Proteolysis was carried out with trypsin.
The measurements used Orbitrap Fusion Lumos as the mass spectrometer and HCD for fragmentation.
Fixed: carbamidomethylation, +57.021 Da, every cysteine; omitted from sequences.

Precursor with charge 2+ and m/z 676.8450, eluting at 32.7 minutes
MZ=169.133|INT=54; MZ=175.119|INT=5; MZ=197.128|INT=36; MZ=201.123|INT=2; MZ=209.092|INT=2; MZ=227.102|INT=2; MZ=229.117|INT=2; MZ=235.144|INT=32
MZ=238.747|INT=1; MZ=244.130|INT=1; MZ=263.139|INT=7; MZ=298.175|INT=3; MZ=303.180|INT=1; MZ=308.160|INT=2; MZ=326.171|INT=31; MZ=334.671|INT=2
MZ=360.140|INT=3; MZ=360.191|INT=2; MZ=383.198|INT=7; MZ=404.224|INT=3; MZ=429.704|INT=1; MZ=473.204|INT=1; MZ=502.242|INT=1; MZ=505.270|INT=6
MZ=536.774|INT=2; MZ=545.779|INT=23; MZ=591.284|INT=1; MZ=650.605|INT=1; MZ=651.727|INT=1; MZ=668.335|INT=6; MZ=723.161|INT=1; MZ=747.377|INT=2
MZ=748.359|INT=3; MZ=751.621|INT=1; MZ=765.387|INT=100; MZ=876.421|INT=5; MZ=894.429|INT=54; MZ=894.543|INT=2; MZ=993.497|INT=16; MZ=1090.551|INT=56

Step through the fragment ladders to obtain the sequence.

From precursor m/z 676.8450 and charge 2+, the neutral mass comes to 1351.675 Da.

Starting from water plus a proton (19.018), the y series reads from the C-terminus:
y1 175.119: +156.101 = R
y2 303.180: +128.061 = Q
y3 404.224: +101.044 = T
y4 505.270: +101.046 = T
y5 668.335: +163.065 = Y
y6 765.387: +97.052 = P
y7 894.429: +129.042 = E
y8 993.497: +99.068 = V
y9 1090.551: +97.054 = P
From the end of the y ladder to the whole peptide (MH+): 262.13 = maybe V + Y; order not shown

b ions, from the N-terminus, starting at a proton (1.007):
b2 263.139: +262.132 = maybe V + Y; order not shown
b3 360.191: +97.052 = P

What the steps support is [gap 262.132]PVEPYTTQR; they leave the rest open.

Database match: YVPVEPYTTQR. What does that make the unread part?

262.132: YV, 262.132 by calculation
The peptide's calculated mass is 1351.677 Da.

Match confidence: 99%
Fragment matches:
int. VP-CO	169.133
y1	175.119
int. VP	197.128
int. VE-CO	201.123
int. EP-H2O	209.092
int. EP	227.102
int. VE	229.117
a2	235.144
b2	263.139
y2	303.180
int. PVE-H2O	308.160
int. PVE	326.171
y5 2+	334.671
b3	360.191
y6 2+	383.198
y3	404.224
y4	505.270
y9-H2O 2+	536.774
y9 2+	545.779
y5	668.335
y6-H2O	747.377
y6-NH3	748.359
y6	765.387
y7-H2O	876.421
y7	894.429
y8	993.497
y9	1090.551